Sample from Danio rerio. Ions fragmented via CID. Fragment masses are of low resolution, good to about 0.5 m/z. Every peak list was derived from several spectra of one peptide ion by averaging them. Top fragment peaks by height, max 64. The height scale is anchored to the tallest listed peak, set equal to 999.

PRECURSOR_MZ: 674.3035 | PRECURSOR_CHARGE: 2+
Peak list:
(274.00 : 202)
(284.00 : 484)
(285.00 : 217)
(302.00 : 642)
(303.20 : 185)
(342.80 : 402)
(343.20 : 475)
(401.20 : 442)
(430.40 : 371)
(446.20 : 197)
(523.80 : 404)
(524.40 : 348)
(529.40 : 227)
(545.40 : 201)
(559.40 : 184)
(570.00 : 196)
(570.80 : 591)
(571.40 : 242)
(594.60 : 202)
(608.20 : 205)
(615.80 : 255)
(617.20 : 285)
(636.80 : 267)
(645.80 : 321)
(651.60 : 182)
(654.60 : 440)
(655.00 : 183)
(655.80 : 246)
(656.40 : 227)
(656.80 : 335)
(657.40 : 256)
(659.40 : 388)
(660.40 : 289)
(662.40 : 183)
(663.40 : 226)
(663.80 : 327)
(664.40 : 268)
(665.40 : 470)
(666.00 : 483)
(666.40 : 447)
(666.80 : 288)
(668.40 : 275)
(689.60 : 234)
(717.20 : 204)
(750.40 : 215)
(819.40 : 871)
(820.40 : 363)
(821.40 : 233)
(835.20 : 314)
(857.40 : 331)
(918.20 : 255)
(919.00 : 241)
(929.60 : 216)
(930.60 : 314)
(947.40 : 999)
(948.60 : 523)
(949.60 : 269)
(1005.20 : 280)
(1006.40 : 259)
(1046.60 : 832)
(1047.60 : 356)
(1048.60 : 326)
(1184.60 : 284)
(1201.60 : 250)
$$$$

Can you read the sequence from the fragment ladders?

With m/z 674.3035 and charge 2+, the precursor has a neutral mass of 1346.592 Da.

y series, C-terminal end first, starting from the mass of water plus a proton (19.018):
y? 343.20: +324.18 = unidentified residues
y? 430.40: +87.20 = S
y? 545.40: +115.00 = D
y? 659.40: +114.00 = N
y? 819.40: +160.00 = a gap that fits C + G (order open)
y? 947.40: +128.00 = K/Q
y? 1046.60: +99.20 = V
What is left from the last y ion to MH+: 301.00 = a gap that fits D + W (order open)

The b ladder begins at 1.007 (a proton) and is read from the N-terminus:
b2 302.00: +300.99 = a gap that fits D + W (order open)
b3 401.20: +99.20 = V
b4 529.40: +128.20 = K/Q
b? 918.20: +388.80 = unidentified residues
b? 1005.20: +87.00 = S
b? 1201.60: +196.40 = a gap that fits P + V (order open)
Going from the last b ion to the whole peptide (MH+ minus water): 127.99 = K/Q

Putting the steps together: <300.99>V(K/Q)<160.00>NDS<196.40>(K/Q). This is not a full sequence.

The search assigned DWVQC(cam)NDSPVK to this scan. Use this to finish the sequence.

300.99 Da is DW, whose residues add up to 301.106.
160.00 Da is C(cam), whose residues add up to 160.031.
196.40 Da is PV, whose residues add up to 196.121.
The whole peptide comes to 1346.593 Da, against 1346.592 measured.

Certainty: confident
Assigned peaks: 343.20 (y3); 430.40 (y4); 545.40 (y5); 659.40 (y6); 819.40 (y7); 947.40 (y8); 1046.60 (y9); 523.80 (y9 2+); 302.00 (b2); 401.20 (b3); 529.40 (b4); 918.20 (b7); 1005.20 (b8); 1201.60 (b10); 1184.60 (b10-NH3); 274.00 (a2); 665.40 (parent-H2O 2+); 820.40 (y7 M+1); 948.60 (y8 M+1); 1047.60 (y9 M+1)